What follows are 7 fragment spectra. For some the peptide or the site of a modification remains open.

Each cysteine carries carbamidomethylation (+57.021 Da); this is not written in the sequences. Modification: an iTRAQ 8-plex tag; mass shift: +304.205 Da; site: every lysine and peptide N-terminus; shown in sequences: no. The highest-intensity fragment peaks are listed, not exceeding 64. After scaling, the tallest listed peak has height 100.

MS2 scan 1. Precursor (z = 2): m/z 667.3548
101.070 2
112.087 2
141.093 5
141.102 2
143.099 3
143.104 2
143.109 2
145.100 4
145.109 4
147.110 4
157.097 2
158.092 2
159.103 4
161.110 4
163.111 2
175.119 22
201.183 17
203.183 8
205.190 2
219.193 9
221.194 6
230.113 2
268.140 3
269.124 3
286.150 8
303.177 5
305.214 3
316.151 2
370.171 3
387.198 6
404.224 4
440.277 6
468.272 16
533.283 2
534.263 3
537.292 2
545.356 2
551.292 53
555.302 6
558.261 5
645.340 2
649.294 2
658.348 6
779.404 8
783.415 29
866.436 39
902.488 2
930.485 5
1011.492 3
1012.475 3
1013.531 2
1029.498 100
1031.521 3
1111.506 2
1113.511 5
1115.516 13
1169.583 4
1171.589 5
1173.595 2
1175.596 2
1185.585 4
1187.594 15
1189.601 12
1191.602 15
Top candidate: YSLDFTQR (confidence 0.99)
Molecular formula: C53[13C]7H92N15[15N]O18; Precursor mass error: -2.3 ppm
Matched peaks: Q immonium (101.070) | R-NH3 immonium (112.087) | y1-NH3 (158.092) | y1 (175.119) | internal-TQ (230.113) | y2-NH3 (286.150) | y2 (303.177) | tag ion (305.214) | internal-SLD (316.151) | y3-NH3 (387.198) | y3 (404.224) | a1 (440.277) | b1 (468.272) | y4-H2O (533.283) | y4-NH3 (534.263) | b2-H2O (537.292) | y4 (551.292) | b2 (555.302) | y5-NH3 (649.294) | prec-H2O^2 (658.348) | y6 (779.404) | b4 (783.415) | y7 (866.436) | a5 (902.488) | b5 (930.485) | b6-H2O (1013.531)

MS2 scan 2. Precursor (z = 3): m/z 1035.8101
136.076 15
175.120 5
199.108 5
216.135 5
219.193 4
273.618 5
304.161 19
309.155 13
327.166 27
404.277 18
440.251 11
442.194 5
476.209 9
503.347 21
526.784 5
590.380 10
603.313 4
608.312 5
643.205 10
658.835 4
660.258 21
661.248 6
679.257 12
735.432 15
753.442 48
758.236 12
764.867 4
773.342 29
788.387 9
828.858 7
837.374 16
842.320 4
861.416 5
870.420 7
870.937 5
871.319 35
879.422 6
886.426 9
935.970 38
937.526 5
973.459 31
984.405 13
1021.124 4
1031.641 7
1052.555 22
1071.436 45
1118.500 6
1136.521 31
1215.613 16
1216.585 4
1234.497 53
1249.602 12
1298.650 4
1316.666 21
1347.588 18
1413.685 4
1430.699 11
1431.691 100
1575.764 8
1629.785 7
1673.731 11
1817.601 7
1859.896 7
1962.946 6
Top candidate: VVSYPSDYTDPTQLYSILDS(+79.97)GDER isolated at M+1 (confidence 0.99)
Molecular formula: C126[13C]7H203N31[15N]O51P
Matched peaks: Y immonium (136.076) | y1 (175.120) | internal-PT (199.108) | y2 (304.161) | internal-PTQ-H2O (309.155) | internal-PTQ (327.166) | b1 (404.277) | internal-PTQL (440.251) | internal-DPTQ (442.194) | y4 (476.209) | b2 (503.347) | b3 (590.380) | internal-PTQLY (603.313) | y5 (643.205) | y6-H3PO4 (660.258) | internal-PSDYTD (679.257) | b4-H2O (735.432) | b4 (753.442) | y6 (758.236) | y7-H3PO4 (773.342) | y14-H3PO4^2 (788.387) | y14-NH3^2 (828.858) | y14^2 (837.374) | y7 (871.319) | y8-H3PO4 (886.426) | b6 (937.526) | y9-H3PO4 (973.459) | y8 (984.405) | b7 (1052.555) | y9 (1071.436) | y10-H3PO4 (1136.521) | b8 (1215.613) | y10 (1234.497) | y11-H3PO4 (1249.602) | b9-H2O (1298.650) | b9 (1316.666) | y11 (1347.588) | b10-H2O (1413.685) | b10 (1431.691) | y14-H3PO4 (1575.764) | b12 (1629.785) | y14 (1673.731)

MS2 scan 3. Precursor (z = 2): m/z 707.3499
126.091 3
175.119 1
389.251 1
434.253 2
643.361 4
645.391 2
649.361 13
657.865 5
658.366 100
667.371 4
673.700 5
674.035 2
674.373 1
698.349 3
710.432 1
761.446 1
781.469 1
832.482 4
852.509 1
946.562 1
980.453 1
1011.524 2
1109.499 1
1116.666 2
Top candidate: ESHISS(+79.97)ITR (confidence 0.45) or ESHIS(+79.97)SITR (confidence 0.35) or ES(+79.97)HISSITR (confidence 0.15)
Positional isomers that this scan does not fully resolve.
Matched peaks for the first candidate: y1 (175.119) | y3 (389.251) | b1 (434.253) | prec-H2O^2 (698.349) | y8 (980.453)

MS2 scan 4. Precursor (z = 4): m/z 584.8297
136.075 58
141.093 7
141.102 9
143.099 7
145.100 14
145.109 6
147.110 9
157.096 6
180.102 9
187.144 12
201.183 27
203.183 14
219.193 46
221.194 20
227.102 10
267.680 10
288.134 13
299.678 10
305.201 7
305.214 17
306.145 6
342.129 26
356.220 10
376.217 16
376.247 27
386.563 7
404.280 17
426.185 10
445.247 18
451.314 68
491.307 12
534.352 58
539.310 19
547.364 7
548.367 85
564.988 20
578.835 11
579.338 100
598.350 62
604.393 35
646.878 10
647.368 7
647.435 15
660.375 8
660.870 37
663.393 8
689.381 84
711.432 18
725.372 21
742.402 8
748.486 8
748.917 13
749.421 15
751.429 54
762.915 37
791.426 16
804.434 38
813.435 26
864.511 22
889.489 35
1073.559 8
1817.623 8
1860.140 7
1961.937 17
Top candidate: AYADKYGFTLM(+15.99)K (confidence 0.99)
Molecular formula: C87[13C]21H170N23[15N]3O28S; Precursor mass error: -5.0 ppm
Matched peaks: Y immonium (136.075) | y2-CH4SO^2 (267.680) | internal-GFT-H2O (288.134) | y2^2 (299.678) | tag ion (305.214) | internal-GFT (306.145) | y3^2 (356.220) | b1 (376.247) | y1 (451.314) | y2-CH4SO (534.352) | b2 (539.310) | b5^2 (579.338) | y2 (598.350) | y3-CH4SO (647.435) | b6^2 (660.870) | b7^2 (689.381) | y3 (711.432) | b4 (725.372) | y4-CH4SO (748.486) | b8^2 (762.915) | b9-H2O^2 (804.434) | b9^2 (813.435)

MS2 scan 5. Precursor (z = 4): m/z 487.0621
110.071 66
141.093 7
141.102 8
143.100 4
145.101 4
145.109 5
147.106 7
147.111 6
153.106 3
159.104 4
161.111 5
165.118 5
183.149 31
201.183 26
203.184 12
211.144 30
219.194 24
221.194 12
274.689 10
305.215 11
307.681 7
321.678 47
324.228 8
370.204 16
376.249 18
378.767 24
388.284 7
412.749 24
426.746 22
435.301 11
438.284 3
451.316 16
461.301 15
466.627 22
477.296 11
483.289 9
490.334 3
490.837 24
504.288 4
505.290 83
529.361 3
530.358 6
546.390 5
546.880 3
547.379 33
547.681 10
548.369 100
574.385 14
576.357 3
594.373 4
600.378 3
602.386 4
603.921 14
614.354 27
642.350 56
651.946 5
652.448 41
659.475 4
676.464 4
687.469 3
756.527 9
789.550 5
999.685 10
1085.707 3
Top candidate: AEHPLLKPK (confidence 0.99)
Molecular formula: C69[13C]21H153N22[15N]3O21; Precursor mass error: -4.9 ppm
Matched peaks: H immonium (110.071) | internal-PL-CO (183.149) | internal-PL (211.144) | y2^2 (274.689) | tag ion (305.215) | b3^2 (321.678) | internal-PLL (324.228) | b4^2 (370.204) | b1 (376.249) | b5^2 (426.746) | y6^3 (435.301) | y1 (451.316) | b7^3 (466.627) | a2 (477.296) | b6^2 (483.289) | y3^2 (490.837) | b2 (505.290) | y2-H2O (530.358) | internal-LK (546.390) | y4^2 (547.379) | y2 (548.369) | y5^2 (603.921) | a3 (614.354) | b3 (642.350) | y6^2 (652.448) | internal-LLK (659.475) | internal-PLLK (756.527)

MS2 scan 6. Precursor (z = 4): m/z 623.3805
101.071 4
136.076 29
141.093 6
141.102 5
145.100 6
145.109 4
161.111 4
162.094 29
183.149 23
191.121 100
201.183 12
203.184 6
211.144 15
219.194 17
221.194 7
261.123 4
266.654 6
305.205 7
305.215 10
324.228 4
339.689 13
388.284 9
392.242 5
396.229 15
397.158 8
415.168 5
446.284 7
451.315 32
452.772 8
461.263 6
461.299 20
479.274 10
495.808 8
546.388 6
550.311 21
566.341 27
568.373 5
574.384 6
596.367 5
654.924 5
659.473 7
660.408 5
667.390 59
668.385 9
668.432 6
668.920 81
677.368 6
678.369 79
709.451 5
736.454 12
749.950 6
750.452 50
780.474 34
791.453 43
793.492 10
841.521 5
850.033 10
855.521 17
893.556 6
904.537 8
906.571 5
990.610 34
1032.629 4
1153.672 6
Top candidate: SSAQIIKYPIITDK isolated at M+1 (confidence 0.99)
Molecular formula: C93[13C]21H193N26[15N]3O31
Matched peaks: Q immonium (101.071) | Y immonium (136.076) | internal-PI-CO (183.149) | internal-PI (211.144) | internal-YP (261.123) | tag ion (305.215) | internal-PII (324.228) | b1 (392.242) | y1 (451.315) | b2-H2O (461.263) | b2 (479.274) | y6^2 (495.808) | internal-IK (546.388) | b3 (550.311) | y2 (566.341) | internal-KY-CO (568.373) | internal-KY (596.367) | internal-IIK (659.473) | b7-NH3^2 (660.408) | y3 (667.390) | y3 M+1 (668.385) | b7^2 (668.920) | b4 (678.369) | internal-IKY (709.451) | b8^2 (750.452) | y4 (780.474) | b5 (791.453) | y8^2 (793.492) | y9-NH3^2 (841.521) | y9^2 (850.033) | b10^2 (855.521) | y5 (893.556) | b6 (904.537) | y10^2 (906.571) | y6 (990.610) | y7 (1153.672)

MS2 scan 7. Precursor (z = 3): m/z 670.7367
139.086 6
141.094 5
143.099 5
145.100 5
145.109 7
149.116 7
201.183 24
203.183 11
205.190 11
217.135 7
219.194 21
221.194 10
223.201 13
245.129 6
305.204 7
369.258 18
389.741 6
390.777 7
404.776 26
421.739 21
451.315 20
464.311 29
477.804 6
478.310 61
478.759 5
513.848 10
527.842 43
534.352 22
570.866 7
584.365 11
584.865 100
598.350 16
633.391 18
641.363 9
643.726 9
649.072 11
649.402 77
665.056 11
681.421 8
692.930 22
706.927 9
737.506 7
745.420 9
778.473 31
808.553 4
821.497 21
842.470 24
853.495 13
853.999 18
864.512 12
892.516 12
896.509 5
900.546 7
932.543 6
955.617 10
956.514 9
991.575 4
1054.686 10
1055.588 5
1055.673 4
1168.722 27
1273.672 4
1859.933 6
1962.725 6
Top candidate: KAFVNPFM(+15.99)K (confidence 0.99)
Molecular formula: C73[13C]21H152N21[15N]3O21S; Precursor mass error: -0.9 ppm
Matched peaks: internal-PF-CO (217.135) | internal-PF (245.129) | b1^2 (369.258) | y4-CH4SO^2 (389.741) | b2^2 (404.776) | y4^2 (421.739) | y1 (451.315) | b3^2 (478.310) | y5^2 (478.759) | b4^2 (527.842) | y2-CH4SO (534.352) | b5^2 (584.865) | y2 (598.350) | b6^2 (633.391) | prec-CH4SO^3 (649.402) | prec-NH3^3 (665.056) | y3-CH4SO (681.421) | b7^2 (706.927) | b1 (737.506) | y3 (745.420) | y4-CH4SO (778.473) | b2 (808.553) | y4 (842.470) | y5-CH4SO (892.516) | b3 (955.617) | y5 (956.514) | y6-CH4SO (991.575) | b4 (1054.686) | y6 (1055.588) | b4 M+1 (1055.673) | b5 (1168.722) | y8 (1273.672)

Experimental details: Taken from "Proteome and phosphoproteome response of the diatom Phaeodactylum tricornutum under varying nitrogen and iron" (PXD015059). Species: Phaeodactylum tricornutum. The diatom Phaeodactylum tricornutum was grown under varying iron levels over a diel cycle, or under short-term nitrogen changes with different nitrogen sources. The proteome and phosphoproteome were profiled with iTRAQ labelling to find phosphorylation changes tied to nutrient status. Measurements were performed with LTQ Orbitrap Velos as the instrument.